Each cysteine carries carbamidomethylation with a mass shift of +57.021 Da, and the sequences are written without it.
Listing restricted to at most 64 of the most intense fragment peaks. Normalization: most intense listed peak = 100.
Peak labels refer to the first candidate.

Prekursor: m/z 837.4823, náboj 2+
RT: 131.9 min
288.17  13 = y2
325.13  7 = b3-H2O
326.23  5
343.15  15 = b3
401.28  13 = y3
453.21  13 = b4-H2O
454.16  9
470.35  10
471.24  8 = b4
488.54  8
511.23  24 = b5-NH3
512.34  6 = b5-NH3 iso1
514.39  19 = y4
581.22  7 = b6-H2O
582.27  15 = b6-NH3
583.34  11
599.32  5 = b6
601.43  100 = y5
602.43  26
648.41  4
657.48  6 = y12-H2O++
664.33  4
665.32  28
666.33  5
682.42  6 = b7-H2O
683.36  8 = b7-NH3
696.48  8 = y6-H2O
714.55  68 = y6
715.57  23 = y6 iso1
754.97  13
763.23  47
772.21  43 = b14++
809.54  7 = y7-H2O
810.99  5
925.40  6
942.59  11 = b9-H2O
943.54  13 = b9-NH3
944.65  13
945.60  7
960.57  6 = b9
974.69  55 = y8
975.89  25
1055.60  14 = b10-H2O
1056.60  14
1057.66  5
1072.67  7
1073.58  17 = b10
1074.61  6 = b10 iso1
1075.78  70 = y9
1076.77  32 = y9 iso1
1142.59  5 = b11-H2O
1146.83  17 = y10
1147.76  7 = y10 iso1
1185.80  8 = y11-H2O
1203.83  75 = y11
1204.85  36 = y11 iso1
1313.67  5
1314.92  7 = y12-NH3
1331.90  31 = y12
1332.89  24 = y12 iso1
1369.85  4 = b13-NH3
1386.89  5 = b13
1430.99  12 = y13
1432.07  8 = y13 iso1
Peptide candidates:
1. QDVQGATFLLSLLRL: 99%
PTMs: none | Formula: C76H128N20O22 | Precursor mass error: -0.7 ppm | Matched intensity: 77% | Bond coverage: 12 of 14 | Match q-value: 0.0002 | Source protein: Isoleucine--tRNA ligase, cytoplasmic (irs1, O13651) | Protein's organism: Schizosaccharomyces pombe | Order taken from the database: Q1-D2, F8-L9

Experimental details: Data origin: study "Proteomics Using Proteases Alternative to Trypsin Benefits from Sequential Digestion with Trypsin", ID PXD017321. Taxonomy: Schizosaccharomyces pombe OY26. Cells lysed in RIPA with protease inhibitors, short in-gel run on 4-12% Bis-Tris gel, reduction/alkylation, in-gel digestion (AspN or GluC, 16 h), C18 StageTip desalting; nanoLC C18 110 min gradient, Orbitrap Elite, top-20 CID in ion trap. Conditions of this sample: strain: oy26; material: whole cell lysate; extract: in-gel digest with GluC. Proteins were proteolysed with Glu-C. Acquired on LTQ Orbitrap Elite with CID. Fragments were measured at unit resolution, so match them within 0.5 m/z.